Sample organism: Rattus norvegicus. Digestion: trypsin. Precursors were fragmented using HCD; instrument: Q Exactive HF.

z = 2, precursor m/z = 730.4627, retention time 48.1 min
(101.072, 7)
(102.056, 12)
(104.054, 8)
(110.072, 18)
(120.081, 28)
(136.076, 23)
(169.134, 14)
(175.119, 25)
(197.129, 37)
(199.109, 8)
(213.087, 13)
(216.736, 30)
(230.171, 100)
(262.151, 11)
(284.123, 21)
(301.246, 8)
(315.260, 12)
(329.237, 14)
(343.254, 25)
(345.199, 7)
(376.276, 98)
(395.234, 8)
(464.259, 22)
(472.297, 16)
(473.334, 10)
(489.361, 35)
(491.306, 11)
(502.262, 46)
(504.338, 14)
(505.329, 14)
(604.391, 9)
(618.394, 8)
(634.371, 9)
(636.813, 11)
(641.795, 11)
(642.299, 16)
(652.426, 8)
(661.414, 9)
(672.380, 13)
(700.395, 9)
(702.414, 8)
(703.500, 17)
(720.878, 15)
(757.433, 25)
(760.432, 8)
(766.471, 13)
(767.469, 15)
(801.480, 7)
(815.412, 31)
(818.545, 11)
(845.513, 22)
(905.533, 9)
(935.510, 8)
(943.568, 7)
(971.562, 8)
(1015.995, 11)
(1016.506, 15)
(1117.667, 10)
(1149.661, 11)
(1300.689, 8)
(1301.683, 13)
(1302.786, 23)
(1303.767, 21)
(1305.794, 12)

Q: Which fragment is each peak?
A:
- y1 +K[TMT6plex], 376.276
- y2 +L, 489.361
- y8, 1117.667
- b1 +[TMT6plex]-L, 343.254
- b2 +E, 472.297
- b5 +GID, 757.433
- b7 +TI, 971.562
- a1, 315.260
- a7, 943.568
- imm(E), 102.056
- intact tag, 230.171

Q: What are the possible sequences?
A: [TMT6plex]-LEGIDTILK[TMT6plex]
Match confidence: very high, 99%
Competing matches: none